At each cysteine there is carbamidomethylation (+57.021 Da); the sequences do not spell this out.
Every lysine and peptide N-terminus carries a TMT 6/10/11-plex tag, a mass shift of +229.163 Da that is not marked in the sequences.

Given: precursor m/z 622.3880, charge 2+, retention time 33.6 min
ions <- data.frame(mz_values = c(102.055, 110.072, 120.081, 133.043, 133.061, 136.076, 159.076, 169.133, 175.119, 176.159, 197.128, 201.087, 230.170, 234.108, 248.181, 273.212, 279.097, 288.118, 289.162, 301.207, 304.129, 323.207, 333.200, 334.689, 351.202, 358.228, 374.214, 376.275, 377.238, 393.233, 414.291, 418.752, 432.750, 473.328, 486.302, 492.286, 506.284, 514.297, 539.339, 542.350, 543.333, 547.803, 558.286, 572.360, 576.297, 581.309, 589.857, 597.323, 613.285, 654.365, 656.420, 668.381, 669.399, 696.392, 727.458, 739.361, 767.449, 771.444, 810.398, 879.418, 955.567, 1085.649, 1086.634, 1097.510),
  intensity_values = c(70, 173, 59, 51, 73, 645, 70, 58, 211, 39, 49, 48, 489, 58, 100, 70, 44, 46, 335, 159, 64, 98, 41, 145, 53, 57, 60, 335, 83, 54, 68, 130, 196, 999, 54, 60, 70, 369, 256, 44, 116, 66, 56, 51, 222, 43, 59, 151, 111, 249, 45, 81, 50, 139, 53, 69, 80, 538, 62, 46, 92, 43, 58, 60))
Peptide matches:
* ALEIDPK [confident, 99%]
Modified residues: only the fixed ones
Observed mass: 1242.761 Da
Labelled peaks:
102.055 → immonium E
230.170 → tag ion
273.212 → a1
301.207 → b1
376.275 → y1
414.291 → b2
473.328 → y2
543.333 → b3
656.420 → b4
771.444 → b5

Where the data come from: Source organism: Oceanidesulfovibrio marinus. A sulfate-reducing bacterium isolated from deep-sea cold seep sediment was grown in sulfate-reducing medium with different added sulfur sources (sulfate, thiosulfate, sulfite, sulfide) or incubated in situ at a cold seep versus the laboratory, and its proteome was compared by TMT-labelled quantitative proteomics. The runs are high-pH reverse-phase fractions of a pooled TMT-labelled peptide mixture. Experimental condition: run type: fraction series; strain: CS1; material: cells. Proteins were digested with trypsin. Instrument and fragmentation method: Q Exactive Plus, HCD.